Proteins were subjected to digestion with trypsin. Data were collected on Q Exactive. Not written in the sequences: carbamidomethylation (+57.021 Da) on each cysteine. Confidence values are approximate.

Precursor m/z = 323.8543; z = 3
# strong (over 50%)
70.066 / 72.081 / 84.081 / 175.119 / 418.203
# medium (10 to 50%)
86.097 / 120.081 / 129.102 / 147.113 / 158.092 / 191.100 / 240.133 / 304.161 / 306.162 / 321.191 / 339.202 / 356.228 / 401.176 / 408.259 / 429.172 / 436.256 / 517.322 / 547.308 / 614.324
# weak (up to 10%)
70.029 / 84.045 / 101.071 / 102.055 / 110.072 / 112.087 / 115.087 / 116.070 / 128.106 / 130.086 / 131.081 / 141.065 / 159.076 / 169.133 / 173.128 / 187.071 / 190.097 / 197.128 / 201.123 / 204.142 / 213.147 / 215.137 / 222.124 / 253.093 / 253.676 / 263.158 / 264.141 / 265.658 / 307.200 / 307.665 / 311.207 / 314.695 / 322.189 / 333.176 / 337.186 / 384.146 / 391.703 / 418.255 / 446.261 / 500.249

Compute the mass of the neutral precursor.
Using (m/z − 1.00728) × 3, the mass is 968.541 Da.

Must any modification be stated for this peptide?
None.

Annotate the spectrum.
175.119 -> y1 +R, 304.161 -> y2 +E, 418.203 -> y3 +N, 614.324 -> y5 +PV, 307.665 -> y5²⁺, 356.228 -> b3 +QKV, 158.092 -> y1-NH3, 401.176 -> y3-NH3, 500.249 -> y4-NH3, 240.133 -> b2-NH3, 339.202 -> b3-NH3, 436.256 -> b4-NH3, 101.071 -> a1, 169.133 -> int(VP-CO), 197.128 -> int(VP), 70.066 -> immonium P, 72.081 -> immonium V, 84.045 -> immonium E-H2O, 84.081 -> immonium K-NH3, 102.055 -> immonium E, 112.087 -> immonium R-NH3

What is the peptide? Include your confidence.
QKVPVNER
Certainty: good
Alternative assignments: none close

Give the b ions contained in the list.
b3.